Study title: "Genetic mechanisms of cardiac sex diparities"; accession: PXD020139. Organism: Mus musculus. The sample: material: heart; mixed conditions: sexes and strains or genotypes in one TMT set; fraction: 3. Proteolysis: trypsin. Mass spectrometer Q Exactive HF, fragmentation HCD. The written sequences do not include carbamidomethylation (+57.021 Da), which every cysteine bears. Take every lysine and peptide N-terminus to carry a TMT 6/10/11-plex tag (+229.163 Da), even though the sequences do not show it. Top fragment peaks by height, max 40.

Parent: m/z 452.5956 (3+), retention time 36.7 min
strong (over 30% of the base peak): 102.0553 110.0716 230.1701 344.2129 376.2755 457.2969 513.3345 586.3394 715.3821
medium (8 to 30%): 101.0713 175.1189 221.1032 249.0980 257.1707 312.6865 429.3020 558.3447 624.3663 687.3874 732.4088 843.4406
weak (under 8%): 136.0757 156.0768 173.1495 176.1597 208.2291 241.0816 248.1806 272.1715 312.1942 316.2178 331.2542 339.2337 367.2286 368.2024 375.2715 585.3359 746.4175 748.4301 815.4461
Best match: NLEEQHK (prob. 0.99)
Chemical formula: C53[13C]8H100N14[15N]2O18 | Share of listed intensity explained: 84% | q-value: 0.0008 | Protein's organism: Mus musculus | Residues whose order the peaks leave open: none
Fragment ions:
376.2755  y1
110.0716  Imm-H
230.1701  intact tag
586.3394  b3
344.2129  b1
457.2969  b2
513.3345  y2
715.3821  b4
102.0553  Imm-E
257.1707  y2^2+
429.3020  a2
687.3874  a4
558.3447  a3
312.6865  y3-NH3^2+
101.0713  Imm-Q
843.4406  b5
624.3663  y3-NH3
316.2178  a1
815.4461  a5